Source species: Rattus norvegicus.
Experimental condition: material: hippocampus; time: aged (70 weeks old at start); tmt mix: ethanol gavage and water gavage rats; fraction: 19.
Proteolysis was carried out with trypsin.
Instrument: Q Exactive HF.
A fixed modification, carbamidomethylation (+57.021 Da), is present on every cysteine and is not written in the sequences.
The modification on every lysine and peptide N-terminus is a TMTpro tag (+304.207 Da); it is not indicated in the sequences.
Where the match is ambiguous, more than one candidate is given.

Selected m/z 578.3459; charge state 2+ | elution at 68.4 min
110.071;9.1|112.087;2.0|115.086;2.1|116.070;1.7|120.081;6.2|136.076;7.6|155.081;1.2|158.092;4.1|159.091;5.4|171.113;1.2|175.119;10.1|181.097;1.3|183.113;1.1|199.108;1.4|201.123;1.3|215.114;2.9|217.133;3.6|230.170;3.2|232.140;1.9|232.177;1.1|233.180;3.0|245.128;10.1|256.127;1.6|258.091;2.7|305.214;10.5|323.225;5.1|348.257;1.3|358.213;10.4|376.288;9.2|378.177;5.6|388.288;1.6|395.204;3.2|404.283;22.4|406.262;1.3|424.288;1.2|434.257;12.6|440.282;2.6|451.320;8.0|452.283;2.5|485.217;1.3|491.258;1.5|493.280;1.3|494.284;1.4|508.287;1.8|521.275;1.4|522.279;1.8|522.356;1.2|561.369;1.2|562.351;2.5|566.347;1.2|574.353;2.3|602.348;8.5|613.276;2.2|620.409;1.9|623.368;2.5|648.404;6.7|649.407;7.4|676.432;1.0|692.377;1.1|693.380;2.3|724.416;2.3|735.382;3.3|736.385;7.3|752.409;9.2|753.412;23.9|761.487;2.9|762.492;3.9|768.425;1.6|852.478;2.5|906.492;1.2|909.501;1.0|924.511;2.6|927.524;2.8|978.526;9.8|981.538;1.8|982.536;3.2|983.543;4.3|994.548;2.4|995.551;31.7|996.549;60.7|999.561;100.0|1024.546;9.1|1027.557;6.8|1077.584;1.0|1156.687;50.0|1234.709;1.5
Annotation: y1 (175.12), y2 (232.14), y3 (395.20), y4 (508.29), y6 (752.41), b1 (404.28), b3 (648.40), b4 (761.49), y1-NH3 (158.09), y2-NH3 (215.11), y3-NH3 (378.18), y4-NH3 (491.26), y6-NH3 (735.38), a1 (376.29), a3 (620.41), immonium R-NH3 (112.09), immonium F (120.08), immonium Y (136.08), intact tag (305.21)
First choice: VPFIYGR
Est. probability: 0.98
Modifications: only the fixed ones
Calculated mass: 1154.6773 Da
Intensity explained: 19%
Bonds covered: 5 of 6
Observed mass: 1154.677 Da
Order not fixed by the main ion series: P2-F3